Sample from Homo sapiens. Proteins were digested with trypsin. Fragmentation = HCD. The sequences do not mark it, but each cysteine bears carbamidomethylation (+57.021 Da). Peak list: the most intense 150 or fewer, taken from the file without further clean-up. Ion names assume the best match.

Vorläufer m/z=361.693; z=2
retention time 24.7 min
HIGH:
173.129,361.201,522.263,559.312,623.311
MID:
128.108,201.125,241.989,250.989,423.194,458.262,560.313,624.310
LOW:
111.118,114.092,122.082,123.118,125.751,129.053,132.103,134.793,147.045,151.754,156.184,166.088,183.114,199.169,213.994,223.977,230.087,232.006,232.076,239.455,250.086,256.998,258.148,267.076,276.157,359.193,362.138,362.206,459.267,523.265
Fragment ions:
- 276.157: y2
- 423.194: y3
- 522.263: y4
- 623.311: y5
- 201.125: b2
- 258.148: y2-18
- 359.193: y3-64
- 458.262: y4-64
- 559.312: y5-64
- 183.114: b2-18
- 173.129: a2
- 459.267: y4-64 isotope
- 523.265: y4 isotope
- 560.313: y5-64 isotope
- 624.310: y5 isotope
Top hit: VTVM(+15.99)EK (prob. 0.98)
Modified residues: oxidation on M4 | Neutral mass: 721.371 Da | Order not shown by the fragments: E5-K6